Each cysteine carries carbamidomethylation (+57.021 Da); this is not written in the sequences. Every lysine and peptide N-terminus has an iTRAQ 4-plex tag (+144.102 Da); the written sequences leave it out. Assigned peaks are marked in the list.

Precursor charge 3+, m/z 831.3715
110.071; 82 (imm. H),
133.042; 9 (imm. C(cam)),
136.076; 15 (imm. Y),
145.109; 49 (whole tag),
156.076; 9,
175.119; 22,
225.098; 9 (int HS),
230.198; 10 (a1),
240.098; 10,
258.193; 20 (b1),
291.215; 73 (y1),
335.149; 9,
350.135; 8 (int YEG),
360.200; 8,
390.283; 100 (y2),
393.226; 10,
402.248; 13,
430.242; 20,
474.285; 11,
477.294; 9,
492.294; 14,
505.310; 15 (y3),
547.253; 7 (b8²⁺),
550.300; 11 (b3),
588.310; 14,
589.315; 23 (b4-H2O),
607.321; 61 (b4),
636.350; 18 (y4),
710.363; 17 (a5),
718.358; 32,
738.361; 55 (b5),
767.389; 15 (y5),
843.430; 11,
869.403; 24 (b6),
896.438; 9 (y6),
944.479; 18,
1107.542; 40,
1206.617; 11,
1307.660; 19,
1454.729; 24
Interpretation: IYEGMMHSSCQQEMMDVK, 0.99
Modifications: only the fixed ones | Calculated mass: 2491.0918 Da | Mass error: +0.4 ppm | Species: Mus musculus

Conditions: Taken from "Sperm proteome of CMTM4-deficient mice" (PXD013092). Source species: Mus musculus. Sample conditions: material: sperm; itraq mix: Cmtm4 knockout and wild type. Digestion protease: trypsin. Recorded on Q Exactive.